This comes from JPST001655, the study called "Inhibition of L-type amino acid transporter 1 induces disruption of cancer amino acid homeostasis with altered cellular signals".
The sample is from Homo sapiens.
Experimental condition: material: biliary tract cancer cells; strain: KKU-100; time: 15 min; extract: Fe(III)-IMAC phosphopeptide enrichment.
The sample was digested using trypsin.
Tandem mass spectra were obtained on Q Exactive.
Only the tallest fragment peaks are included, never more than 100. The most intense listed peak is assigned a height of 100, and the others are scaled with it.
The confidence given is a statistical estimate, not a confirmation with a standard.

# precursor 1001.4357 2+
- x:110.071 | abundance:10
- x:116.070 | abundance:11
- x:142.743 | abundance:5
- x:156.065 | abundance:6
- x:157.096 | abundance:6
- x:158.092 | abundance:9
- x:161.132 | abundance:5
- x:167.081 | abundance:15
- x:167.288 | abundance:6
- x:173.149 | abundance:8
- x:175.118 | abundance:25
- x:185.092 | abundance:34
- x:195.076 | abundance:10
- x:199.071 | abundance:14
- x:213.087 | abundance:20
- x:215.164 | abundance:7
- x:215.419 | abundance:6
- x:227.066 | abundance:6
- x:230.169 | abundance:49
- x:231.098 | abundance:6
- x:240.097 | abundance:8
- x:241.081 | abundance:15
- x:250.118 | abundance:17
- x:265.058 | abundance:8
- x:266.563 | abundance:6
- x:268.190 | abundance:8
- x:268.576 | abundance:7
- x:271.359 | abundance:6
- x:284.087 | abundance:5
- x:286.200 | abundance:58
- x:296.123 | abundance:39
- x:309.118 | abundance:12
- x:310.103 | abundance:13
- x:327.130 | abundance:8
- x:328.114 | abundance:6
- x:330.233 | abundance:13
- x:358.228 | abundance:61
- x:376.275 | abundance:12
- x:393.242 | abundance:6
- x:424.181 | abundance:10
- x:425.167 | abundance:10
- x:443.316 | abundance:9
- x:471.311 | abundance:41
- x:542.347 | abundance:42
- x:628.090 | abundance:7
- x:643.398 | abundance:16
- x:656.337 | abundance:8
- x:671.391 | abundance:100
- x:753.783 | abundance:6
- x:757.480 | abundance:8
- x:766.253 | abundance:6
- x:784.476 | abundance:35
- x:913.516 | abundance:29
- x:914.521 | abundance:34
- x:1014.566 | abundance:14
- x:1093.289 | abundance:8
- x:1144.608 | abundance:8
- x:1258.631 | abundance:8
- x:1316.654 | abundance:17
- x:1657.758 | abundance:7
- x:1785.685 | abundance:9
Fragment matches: y1+ = 116.070 | b1+ = 358.228 | b2+ = 471.311 | b3+ = 542.347 | b4+ = 671.391 | b5+ = 784.476 | b6+ = 913.516 | b7+ = 1014.566 | b9+ = 1258.631 | y2-H3PO4+ = 185.092 | y2-H2O+ = 265.058 | a1+ = 330.233 | a2+ = 443.316 | a4+ = 643.398 | ET-H2O internal = 213.087 | ET internal = 231.098 | tag ion = 230.169
Plausible peptides:
1. (tmt)-QLAELETEDGM(ox)QES(ph)P (confident)
Formula: C76[13C]4H130N18[15N]O36PS | Theoretical neutral mass: 2000.8489 Da | Matched intensity: 50% | Backbone bonds with an ion: 9 of 14 | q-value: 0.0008 | Source protein: Myotubularin-related protein 9 (MTMR9, Q96QG7)